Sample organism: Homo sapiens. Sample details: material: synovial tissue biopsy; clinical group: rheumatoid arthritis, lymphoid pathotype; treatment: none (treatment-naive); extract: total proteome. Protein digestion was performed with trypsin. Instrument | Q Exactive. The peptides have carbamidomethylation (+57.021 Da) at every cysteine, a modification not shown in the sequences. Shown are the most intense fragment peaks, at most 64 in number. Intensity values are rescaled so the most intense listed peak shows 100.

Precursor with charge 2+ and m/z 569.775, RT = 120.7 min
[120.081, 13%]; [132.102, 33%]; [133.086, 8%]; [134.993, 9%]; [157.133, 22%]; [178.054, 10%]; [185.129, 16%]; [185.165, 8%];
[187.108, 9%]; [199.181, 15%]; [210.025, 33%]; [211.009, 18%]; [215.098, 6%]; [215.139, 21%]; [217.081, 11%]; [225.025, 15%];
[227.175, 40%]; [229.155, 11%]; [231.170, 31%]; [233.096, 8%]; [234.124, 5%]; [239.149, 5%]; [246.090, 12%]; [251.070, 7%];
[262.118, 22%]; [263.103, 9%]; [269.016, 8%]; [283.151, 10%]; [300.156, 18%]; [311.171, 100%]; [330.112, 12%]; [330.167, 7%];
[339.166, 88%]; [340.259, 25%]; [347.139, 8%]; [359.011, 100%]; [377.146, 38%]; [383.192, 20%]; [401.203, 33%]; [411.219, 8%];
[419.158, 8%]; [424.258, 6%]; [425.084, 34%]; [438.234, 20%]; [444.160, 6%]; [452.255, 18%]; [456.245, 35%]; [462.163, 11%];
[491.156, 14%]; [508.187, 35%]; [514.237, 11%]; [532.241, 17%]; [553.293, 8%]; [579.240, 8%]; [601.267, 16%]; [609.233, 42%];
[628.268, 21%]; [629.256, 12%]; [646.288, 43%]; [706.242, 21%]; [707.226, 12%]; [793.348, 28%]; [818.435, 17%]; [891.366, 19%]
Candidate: ALDTMNFDVI
How sure: 99%
Other possibilities: none close
Modified residues: none
Chemical formula: C50H79N11O17S
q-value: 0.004
Peptide ends: one end was not made by the enzyme
Interpreted peaks:
[120.081, 13%] [imm. F]; [132.102, 33%] [y(1)]; [133.086, 8%] [?]; [134.993, 9%] [?]; [157.133, 22%] [a(2)]; [178.054, 10%] [?]; [185.129, 16%] [b(2)]; [185.165, 8%] [?];
[187.108, 9%] [?]; [199.181, 15%] [?]; [210.025, 33%] [?]; [211.009, 18%] [?]; [215.098, 6%] [?]; [215.139, 21%] [?]; [217.081, 11%] [?]; [225.025, 15%] [?];
[227.175, 40%] [?]; [229.155, 11%] [?]; [231.170, 31%] [y(2)]; [233.096, 8%] [?]; [234.124, 5%] [?]; [239.149, 5%] [?]; [246.090, 12%] [?]; [251.070, 7%] [?];
[262.118, 22%] [?]; [263.103, 9%] [?]; [269.016, 8%] [?]; [283.151, 10%] [?]; [300.156, 18%] [b(3)]; [311.171, 100%] [?]; [330.112, 12%] [?]; [330.167, 7%] [internal LDT];
[339.166, 88%] [?]; [340.259, 25%] [?]; [347.139, 8%] [internal TMN]; [359.011, 100%] [?]; [377.146, 38%] [internal NFD]; [383.192, 20%] [b(4)-H2O]; [401.203, 33%] [b(4)]; [411.219, 8%] [?];
[419.158, 8%] [?]; [424.258, 6%] [?]; [425.084, 34%] [?]; [438.234, 20%] [?]; [444.160, 6%] [?]; [452.255, 18%] [?]; [456.245, 35%] [?]; [462.163, 11%] [internal DTMN];
[491.156, 14%] [?]; [508.187, 35%] [internal MNFD]; [514.237, 11%] [b(5)-H2O]; [532.241, 17%] [b(5)]; [553.293, 8%] [?]; [579.240, 8%] [?]; [601.267, 16%] [?]; [609.233, 42%] [?];
[628.268, 21%] [?]; [629.256, 12%] [b(6)-NH3]; [646.288, 43%] [b(6)]; [706.242, 21%] [?]; [707.226, 12%] [?]; [793.348, 28%] [b(7)]; [818.435, 17%] [?]; [891.366, 19%] [?]